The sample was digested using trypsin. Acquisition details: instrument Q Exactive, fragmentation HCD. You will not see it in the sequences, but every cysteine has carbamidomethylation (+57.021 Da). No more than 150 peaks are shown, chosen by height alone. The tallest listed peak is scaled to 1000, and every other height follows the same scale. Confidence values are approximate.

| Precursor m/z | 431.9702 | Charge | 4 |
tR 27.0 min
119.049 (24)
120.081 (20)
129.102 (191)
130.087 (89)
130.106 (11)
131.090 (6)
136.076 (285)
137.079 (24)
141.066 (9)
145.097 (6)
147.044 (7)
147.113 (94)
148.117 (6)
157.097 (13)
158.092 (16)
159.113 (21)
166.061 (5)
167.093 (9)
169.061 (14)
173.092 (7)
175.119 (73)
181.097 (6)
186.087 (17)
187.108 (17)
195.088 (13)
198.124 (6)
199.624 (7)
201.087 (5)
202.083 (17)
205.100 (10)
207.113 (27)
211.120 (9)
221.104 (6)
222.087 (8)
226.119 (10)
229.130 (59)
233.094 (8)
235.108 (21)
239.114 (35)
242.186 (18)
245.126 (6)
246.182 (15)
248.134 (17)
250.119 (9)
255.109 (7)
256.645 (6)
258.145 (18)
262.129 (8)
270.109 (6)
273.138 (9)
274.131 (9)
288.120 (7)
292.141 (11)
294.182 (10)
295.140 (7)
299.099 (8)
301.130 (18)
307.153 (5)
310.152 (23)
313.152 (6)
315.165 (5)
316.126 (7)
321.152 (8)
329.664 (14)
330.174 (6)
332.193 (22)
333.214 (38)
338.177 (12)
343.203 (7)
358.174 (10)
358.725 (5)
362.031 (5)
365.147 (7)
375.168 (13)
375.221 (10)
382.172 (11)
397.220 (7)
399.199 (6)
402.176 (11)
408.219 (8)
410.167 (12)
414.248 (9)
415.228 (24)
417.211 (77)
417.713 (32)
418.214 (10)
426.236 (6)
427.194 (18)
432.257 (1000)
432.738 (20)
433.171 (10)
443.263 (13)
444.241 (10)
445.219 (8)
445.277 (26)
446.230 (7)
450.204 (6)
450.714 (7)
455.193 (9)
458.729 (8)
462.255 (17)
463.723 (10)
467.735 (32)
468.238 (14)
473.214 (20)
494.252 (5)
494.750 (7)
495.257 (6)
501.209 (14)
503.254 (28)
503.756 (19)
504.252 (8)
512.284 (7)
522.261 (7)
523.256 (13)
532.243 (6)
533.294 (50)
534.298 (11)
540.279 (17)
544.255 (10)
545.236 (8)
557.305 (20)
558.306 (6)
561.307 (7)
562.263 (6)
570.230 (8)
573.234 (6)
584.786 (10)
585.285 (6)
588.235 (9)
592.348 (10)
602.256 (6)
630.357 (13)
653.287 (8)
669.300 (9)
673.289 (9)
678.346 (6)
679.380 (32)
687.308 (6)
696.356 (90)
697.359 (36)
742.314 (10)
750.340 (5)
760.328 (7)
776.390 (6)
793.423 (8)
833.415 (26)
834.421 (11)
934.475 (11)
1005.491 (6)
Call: LKSNNYATHYAESVK, 0.99
Mods: none; Molecular formula: C76H117N21O25; Calculated monoisotopic mass: 1723.8529 Da; Matched intensity: 45%; Bond coverage: 12 of 14; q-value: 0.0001; Measured neutral mass: 1723.852 Da
Ions assigned:
mz,ion
147.113,y1
246.182,y2
333.214,y3
462.255,y4
533.294,y5
696.356,y6
833.415,y7
417.211,y7²⁺
467.735,y8²⁺
503.254,y9²⁺
584.786,y10²⁺
242.186,b2
443.263,b4
557.305,b5
129.102,y1-H2O
130.087,y1-NH3
444.241,y4-H2O
258.145,y5-H2O²⁺
678.346,y6-H2O
458.729,y8-H2O²⁺
494.252,y9-H2O²⁺
426.236,b4-NH3
540.279,b5-NH3
145.097,int. AT-CO
159.113,int. SV-CO
173.092,int. AT
187.108,int. SV
201.087,int. AE
202.083,int. SN
207.113,int. YA-CO
211.120,int. TH-CO
221.104,int. TH-H2O
235.108,int. YA
239.114,int. TH
270.109,int. AES-H2O
288.120,int. AES
292.141,int. ATH-H2O
301.130,int. HY
310.152,int. ATH
316.126,int. SNN
402.176,int. THY
473.214,int. YATH
501.209,int. HYAE
136.076,imm. Y
130.106,y1-H2O iso1
131.090,y1-NH3 iso1
137.079,imm. Y iso1
148.117,y1 iso1
417.713,y7²⁺ iso1
418.214,y7²⁺ iso2
468.238,y8²⁺ iso1
494.750,y9-H2O²⁺ iso1
503.756,y9²⁺ iso1
534.298,y5 iso1
558.306,b5 iso1
585.285,y10²⁺ iso1
697.359,y6 iso1
834.421,y7 iso1